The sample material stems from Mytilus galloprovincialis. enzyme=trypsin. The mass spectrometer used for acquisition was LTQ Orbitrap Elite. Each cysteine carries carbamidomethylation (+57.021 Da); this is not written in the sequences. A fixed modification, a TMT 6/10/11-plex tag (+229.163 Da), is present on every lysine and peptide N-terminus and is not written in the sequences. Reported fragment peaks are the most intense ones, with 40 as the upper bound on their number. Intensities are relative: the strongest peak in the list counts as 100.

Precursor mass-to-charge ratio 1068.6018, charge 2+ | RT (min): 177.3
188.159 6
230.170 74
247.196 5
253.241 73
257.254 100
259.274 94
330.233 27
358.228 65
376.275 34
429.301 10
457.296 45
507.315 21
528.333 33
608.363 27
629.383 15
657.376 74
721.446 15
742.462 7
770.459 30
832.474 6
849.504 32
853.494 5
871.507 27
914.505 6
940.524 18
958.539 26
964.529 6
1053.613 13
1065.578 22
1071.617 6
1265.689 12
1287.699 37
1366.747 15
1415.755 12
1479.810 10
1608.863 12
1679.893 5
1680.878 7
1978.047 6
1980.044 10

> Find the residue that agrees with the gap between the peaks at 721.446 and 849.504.
Subtraction gives 128.058, which matches the residue mass of glutamine (Q) (128.059).

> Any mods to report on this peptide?
Nope.

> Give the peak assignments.
y1 (376.275), y2 (507.315), y3 (608.363), y4 (721.446), y5 (849.504), y6 (964.529), y7 (1065.578), y9 (1265.689), y10 (1366.747), y12 (1608.863), y13 (1679.893), b1 (358.228), b2 (457.296), b3 (528.333), b4 (657.376), b5 (770.459), b6 (871.507), b7 (958.539), b8 (1071.617), b10 (1287.699), b11 (1415.755), y5-NH3 (832.474), b6-H2O (853.494), b7-H2O (940.524), b8-H2O (1053.613), a1 (330.233), a2 (429.301), a4 (629.383), a5 (742.462), whole tag (230.170)

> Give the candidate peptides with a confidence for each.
{"QVAELTSITDQLTMK": "99%"}

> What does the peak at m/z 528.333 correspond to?
m/z 528.333 corresponds to b3, i.e. the first 3 residues (QVA), charge 1+.

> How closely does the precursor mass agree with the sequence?
That is an error of -1.1 ppm, since the calculated m/z is 1068.6030.